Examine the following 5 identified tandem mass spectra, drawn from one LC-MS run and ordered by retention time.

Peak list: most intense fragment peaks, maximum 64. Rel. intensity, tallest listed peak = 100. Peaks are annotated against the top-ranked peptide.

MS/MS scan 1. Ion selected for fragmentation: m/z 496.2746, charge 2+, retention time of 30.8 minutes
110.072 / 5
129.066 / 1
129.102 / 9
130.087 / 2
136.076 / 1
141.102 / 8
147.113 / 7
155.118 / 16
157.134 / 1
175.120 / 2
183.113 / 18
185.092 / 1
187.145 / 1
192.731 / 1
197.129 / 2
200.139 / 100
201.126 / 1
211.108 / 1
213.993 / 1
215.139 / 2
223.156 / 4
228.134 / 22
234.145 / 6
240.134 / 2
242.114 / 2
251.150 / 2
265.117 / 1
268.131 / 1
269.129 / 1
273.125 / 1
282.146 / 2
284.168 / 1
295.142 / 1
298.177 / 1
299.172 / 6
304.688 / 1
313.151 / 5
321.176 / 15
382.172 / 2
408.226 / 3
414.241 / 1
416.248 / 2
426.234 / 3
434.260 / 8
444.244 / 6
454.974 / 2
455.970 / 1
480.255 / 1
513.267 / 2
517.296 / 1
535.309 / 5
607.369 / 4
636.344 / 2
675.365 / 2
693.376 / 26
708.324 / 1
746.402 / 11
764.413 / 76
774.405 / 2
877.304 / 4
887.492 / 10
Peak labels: 147.113 = y1; 234.145 = y2; 321.176 = y3; 434.260 = y4; 535.309 = y5; 693.376 = y7; 764.413 = y8; 228.134 = b2; 299.172 = b3; 129.102 = y1-H2O; 130.087 = y1-NH3; 416.248 = y4-H2O; 517.296 = y5-H2O; 675.365 = y7-H2O; 746.402 = y8-H2O; 211.108 = b2-NH3; 282.146 = b3-NH3; 200.139 = a2; 129.066 = internal AG; 187.145 = internal TL-CO; 197.129 = internal TL-H2O; 215.139 = internal TL
ID: NIAGTTLSSK
Probability correct: 99%
Calculated monoisotopic mass: 990.5346 Da; Matched intensity: 71%; Cleavages seen: 7 of 9

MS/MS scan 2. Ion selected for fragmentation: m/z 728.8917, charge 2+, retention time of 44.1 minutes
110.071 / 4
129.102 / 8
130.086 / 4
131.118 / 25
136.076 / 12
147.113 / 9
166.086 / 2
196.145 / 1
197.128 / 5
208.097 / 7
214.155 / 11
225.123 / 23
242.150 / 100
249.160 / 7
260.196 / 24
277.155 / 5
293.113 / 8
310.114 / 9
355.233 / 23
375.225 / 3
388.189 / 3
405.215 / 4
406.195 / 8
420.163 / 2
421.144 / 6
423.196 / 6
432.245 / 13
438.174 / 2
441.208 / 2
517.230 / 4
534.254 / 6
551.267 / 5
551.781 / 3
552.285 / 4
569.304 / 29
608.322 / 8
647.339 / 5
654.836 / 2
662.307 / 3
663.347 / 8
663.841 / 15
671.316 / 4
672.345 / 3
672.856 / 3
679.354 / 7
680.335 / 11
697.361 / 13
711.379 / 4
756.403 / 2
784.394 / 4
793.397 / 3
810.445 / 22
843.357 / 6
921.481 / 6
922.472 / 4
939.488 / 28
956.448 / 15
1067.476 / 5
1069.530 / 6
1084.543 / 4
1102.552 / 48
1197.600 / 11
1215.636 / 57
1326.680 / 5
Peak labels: 147.113 = y1; 260.196 = y2; 375.225 = y3; 432.245 = y4; 569.304 = y5; 697.361 = y6; 810.445 = y7; 939.488 = y8; 1102.552 = y9; 551.781 = y9^2+; 1215.636 = y10; 608.322 = y10^2+; 672.345 = y11^2+; 242.150 = b2; 355.233 = b3; 647.339 = b5; 129.102 = y1-H2O; 130.086 = y1-NH3; 679.354 = y6-H2O; 680.335 = y6-NH3; 921.481 = y8-H2O; 1084.543 = y9-H2O; 663.347 = y11-H2O^2+; 663.841 = y11-NH3^2+; 225.123 = b2-NH3; 214.155 = a2; 249.160 = internal LY-CO; 277.155 = internal LY; 293.113 = internal YE; 310.114 = internal HGD; 388.189 = internal LYE-H2O; 405.215 = internal QLY; 406.195 = internal LYE; 423.196 = internal HGDL; 438.174 = internal QHGD; 534.254 = internal QLYE; 110.071 = imm(H); 136.076 = imm(Y)
ID: IQLYEIQHGDLK
Probability correct: 99%
Calculated monoisotopic mass: 1455.7722 Da; Matched intensity: 80%; Cleavages seen: 11 of 11

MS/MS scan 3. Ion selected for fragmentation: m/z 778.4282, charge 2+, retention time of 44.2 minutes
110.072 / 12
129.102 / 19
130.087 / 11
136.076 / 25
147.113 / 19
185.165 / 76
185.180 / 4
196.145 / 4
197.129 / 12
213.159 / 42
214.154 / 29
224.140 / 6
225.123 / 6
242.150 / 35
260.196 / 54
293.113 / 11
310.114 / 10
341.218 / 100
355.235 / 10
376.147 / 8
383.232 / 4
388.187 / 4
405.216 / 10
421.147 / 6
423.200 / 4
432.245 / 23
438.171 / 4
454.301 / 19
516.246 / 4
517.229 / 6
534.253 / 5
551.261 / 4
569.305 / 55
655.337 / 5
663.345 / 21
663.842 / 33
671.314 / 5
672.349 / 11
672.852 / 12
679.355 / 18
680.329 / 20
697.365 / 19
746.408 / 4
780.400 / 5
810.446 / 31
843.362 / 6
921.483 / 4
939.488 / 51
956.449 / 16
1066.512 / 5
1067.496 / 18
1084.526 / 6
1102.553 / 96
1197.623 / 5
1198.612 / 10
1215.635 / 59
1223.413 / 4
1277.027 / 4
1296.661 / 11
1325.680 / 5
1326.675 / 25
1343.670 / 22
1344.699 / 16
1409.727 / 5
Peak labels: 147.113 = y1; 260.196 = y2; 432.245 = y4; 569.305 = y5; 697.365 = y6; 810.446 = y7; 939.488 = y8; 1102.553 = y9; 1215.635 = y10; 672.349 = y11^2+; 213.159 = b2; 341.218 = b3; 454.301 = b4; 746.408 = b6; 1296.661 = b11; 129.102 = y1-H2O; 130.087 = y1-NH3; 679.355 = y6-H2O; 680.329 = y6-NH3; 921.483 = y8-H2O; 1197.623 = y10-H2O; 1198.612 = y10-NH3; 1325.680 = y11-H2O; 1326.675 = y11-NH3; 663.345 = y11-H2O^2+; 663.842 = y11-NH3^2+; 185.165 = a2; 214.154 = internal IQ-CO; 242.150 = internal IQ; 293.113 = internal YE; 310.114 = internal HGD; 355.235 = internal IQL; 405.216 = internal QLY; 423.200 = internal HGDL; 438.171 = internal QHGD; 534.253 = internal QLYE; 110.072 = imm(H); 136.076 = imm(Y); 672.852 = y11^2+ isotope
ID: VIQLYEIQHGDLK
Probability correct: 99%
Calculated monoisotopic mass: 1554.8406 Da; Matched intensity: 85%; Cleavages seen: 10 of 12

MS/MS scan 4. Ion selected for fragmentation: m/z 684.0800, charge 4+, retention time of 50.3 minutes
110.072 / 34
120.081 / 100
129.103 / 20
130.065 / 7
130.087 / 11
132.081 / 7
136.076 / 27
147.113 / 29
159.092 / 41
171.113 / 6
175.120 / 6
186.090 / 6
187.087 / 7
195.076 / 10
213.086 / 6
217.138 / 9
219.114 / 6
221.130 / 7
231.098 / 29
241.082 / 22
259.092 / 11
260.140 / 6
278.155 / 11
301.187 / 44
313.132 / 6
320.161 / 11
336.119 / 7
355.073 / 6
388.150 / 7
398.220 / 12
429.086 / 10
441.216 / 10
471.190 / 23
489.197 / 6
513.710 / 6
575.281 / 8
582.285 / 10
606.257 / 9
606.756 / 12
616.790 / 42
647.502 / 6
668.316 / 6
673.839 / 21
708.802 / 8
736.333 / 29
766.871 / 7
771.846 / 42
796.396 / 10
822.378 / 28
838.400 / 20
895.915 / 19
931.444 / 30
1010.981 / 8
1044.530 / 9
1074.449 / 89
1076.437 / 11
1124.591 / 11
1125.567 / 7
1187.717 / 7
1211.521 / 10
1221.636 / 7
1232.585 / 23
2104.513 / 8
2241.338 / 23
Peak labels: 147.113 = y1; 278.155 = y2; 441.216 = y3; 489.197 = y7^2+; 1074.449 = y8; 1211.521 = y9; 606.257 = y9^2+; 736.333 = y11^2+; 771.846 = y12^2+; 822.378 = y13^2+; 895.915 = y14^2+; 129.103 = y1-H2O; 130.087 = y1-NH3; 219.114 = internal AF; 231.098 = internal EE-CO; 241.082 = internal EE-H2O; 259.092 = internal EE; 301.187 = internal ATK; 320.161 = internal FTA; 398.220 = internal FLH; 110.072 = imm(H); 120.081 = imm(F); 136.076 = imm(Y); 606.756 = y9^2+ isotope
ID: [Carbamyl]-DLIATKEEFTAFLHPEEYDYMK
Probability correct: 90%
Calculated monoisotopic mass: 2732.2680 Da; Matched intensity: 57%; Cleavages seen: 10 of 21

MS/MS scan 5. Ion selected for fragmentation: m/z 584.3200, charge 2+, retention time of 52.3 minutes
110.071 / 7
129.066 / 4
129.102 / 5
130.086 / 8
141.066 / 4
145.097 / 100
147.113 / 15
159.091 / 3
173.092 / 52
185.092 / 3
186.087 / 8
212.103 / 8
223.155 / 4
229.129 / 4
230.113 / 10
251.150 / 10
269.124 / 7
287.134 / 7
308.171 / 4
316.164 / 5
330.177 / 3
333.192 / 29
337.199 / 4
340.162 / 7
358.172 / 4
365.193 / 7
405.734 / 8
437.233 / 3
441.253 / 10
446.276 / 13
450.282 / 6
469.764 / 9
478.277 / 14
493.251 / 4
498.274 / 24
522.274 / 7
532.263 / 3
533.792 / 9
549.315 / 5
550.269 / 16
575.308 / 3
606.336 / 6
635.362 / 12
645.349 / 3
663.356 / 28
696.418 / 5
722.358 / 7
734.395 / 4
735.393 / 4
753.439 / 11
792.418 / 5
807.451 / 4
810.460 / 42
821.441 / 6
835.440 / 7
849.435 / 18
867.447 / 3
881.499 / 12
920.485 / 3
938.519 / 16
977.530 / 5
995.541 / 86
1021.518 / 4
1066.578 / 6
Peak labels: 147.113 = y1; 333.192 = y2; 446.276 = y3; 696.418 = y5; 753.439 = y6; 810.460 = y7; 405.734 = y7^2+; 881.499 = y8; 441.253 = y8^2+; 938.519 = y9; 469.764 = y9^2+; 995.541 = y10; 498.274 = y10^2+; 1066.578 = y11; 533.792 = y11^2+; 173.092 = b2; 230.113 = b3; 287.134 = b4; 358.172 = b5; 722.358 = b9; 835.440 = b10; 1021.518 = b11; 129.102 = y1-H2O; 130.086 = y1-NH3; 316.164 = y2-NH3; 212.103 = b3-H2O; 269.124 = b4-H2O; 340.162 = b5-H2O; 145.097 = a2; 330.177 = a5; 807.451 = a10; 575.308 = precursor-H2O^2+; 129.066 = internal AG; 186.087 = internal AGG; 223.155 = internal LH-CO; 251.150 = internal LH; 308.171 = internal GLH; 365.193 = internal GGLH; 110.071 = imm(H); 159.091 = imm(W)
ID: TAGGAGGLHLWK
Probability correct: 99%
Calculated monoisotopic mass: 1166.6196 Da; Matched intensity: 77%; Cleavages seen: 10 of 11

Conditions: The sample comes from Homo sapiens. The peptide ions were fragmented by HCD.